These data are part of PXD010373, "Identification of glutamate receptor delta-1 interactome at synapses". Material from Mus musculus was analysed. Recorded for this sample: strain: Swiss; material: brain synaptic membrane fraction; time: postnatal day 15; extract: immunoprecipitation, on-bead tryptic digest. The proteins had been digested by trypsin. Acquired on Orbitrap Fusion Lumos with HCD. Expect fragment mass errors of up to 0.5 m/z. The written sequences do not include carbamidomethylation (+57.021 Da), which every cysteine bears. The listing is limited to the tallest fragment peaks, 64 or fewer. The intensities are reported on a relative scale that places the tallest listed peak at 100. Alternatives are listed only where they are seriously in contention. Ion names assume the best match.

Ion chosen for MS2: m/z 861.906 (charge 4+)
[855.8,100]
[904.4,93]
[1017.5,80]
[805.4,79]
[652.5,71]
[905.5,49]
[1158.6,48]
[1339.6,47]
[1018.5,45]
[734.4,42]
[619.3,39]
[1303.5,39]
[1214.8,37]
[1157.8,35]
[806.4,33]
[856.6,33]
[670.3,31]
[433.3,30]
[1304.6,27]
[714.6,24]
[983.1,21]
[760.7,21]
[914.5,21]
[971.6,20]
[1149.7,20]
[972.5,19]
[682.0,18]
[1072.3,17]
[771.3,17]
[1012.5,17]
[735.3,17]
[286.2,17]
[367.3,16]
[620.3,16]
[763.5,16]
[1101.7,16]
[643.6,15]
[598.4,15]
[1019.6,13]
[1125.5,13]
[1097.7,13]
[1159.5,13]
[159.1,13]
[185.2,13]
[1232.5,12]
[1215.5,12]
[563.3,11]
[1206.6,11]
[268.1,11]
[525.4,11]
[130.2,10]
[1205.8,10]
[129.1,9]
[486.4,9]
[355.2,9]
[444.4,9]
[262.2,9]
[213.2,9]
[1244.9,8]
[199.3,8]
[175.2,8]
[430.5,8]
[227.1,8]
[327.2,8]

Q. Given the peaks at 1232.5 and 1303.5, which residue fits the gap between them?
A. Delta = 71.0; match: alanine (A) (residue mass 71.0).

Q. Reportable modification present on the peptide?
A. Nope.

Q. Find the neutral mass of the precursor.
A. Taking the proton mass 1.00728 off the m/z and then multiplying by 4 gives 3443.595 Da.

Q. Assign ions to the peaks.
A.
159.1: immonium W
175.2: y1
262.2: y2
433.3: y4
486.4: b10^2+
619.3: y5
620.3: y5 iso1
652.5: b13^2+
734.4: y6
735.3: y6 iso1
805.4: y7
806.4: y7 iso1
904.4: y8
905.5: y8 iso1
914.5: b19^2+
1017.5: y9
1018.5: y9 iso1
1157.8: b24^2+
1214.8: b25^2+
1215.5: b12-NH3
1232.5: b12
1303.5: b13
1304.6: b13 iso1

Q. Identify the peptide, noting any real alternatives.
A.
1. FGSHGEGNGQFNAPTGVAVDSNGNIIVADWGNSR 99%

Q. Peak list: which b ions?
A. b10, b12, b13, b19, b24 and b25.

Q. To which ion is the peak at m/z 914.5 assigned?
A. At m/z 914.5: b19^2+, corresponding to the first 19 residues (FGSHGEGNGQFNAPTGVAV), charge 2+.

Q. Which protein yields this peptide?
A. Tripartite motif-containing protein 3 (Trim3, Q9R1R2), residues 659 to 692.

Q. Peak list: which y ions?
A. y1, y2, y4, y5, y6, y7, y8 and y9.